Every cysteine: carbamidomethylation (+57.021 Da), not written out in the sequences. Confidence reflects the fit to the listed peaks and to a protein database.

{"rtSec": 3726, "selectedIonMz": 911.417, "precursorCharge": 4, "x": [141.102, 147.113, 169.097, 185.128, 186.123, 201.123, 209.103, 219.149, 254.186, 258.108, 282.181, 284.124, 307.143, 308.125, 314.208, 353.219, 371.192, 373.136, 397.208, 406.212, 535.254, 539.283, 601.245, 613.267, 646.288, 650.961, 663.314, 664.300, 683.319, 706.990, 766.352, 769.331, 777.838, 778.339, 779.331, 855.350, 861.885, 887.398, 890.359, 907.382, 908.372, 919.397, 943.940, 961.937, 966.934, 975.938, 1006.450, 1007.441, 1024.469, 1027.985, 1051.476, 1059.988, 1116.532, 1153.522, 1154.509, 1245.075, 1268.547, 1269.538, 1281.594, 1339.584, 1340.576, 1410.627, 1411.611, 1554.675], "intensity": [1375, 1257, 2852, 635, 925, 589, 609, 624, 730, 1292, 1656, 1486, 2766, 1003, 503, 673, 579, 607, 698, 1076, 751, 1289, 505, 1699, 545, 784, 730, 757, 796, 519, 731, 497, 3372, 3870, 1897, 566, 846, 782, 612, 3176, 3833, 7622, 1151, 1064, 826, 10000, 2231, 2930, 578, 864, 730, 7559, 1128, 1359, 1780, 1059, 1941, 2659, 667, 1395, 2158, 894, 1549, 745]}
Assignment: KAHCLSEVEHDTM(ox)PADLPAIAADFVEDQ(deam)EVCK (0.80); else KAHCLSEVEHDTM(ox)PADLPAIAADFVEDQEVCK picked at isotope +1 (0.05); else KAHCLSEVEH(ox)DTMPADLPAIAADFVEDQ(deam)EVCK (0.05); else KAH(ox)CLSEVEHDTMPADLPAIAADFVEDQ(deam)EVCK (0.05)
Protein match: Albumin (Alb, P07724) | Protein positions: 310-341 | Protein's organism: Mus musculus | Precursor neutral mass: 3641.639 Da
Fragment annotation for the first candidate: y1 = 147.113 | y2 = 307.143 | y3 = 406.212 | y4 = 535.254 | y5 = 664.300 | y6 = 779.331 | y7 = 908.372 | y8 = 1007.441 | y9 = 1154.509 | y10 = 1269.538 | y11 = 1340.576 | y12 = 1411.611 | b13 = 1554.675 | b13^2 = 777.838 | b15^2 = 861.885 | b16^2 = 919.397 | b16^3 = 613.267 | b17^2 = 975.938 | b17^3 = 650.961 | b18^2 = 1024.469 | b18^3 = 683.319 | b19^2 = 1059.988 | b19^3 = 706.990 | b20^2 = 1116.532 | b23^2 = 1245.075 | y5-H2O = 646.288 | y7-H2O = 890.359 | b13-NH3^2 = 769.331 | b17-H2O^2 = 966.934 | b19-NH3^2 = 1051.476 | internal-PA-CO = 141.102 | internal-PA = 169.097 | internal-AI = 185.128 | internal-LS = 201.123 | internal-AH = 209.103 | internal-AAD = 258.108 | internal-LPA = 282.181 | internal-PAD = 284.124 | internal-PAIA = 353.219 | internal-IAAD = 371.192 | internal-PADL = 397.208 | internal-PAIAAD = 539.283 | b13^2 isotope = 778.339

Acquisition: The material is from Mus musculus. The study asks how loss of the intracellular protein disulphide isomerase ERp5 (Pdia6) affects platelet ER stress and secretion, using mice with a platelet-specific ERp5 knockout (Pf4Cre+/ERp5fl/fl) and wild-type controls. Platelet lysates and thrombin-activated releasates were profiled by label-free proteomics. Conditions of this sample: genotype: wild type; material: platelet releasate; treatment: thrombin 0.5 U/ml; time: 5 min; sex: male. Protease for the digest: trypsin. MS instrument: Q Exactive HF | fragmentation: HCD.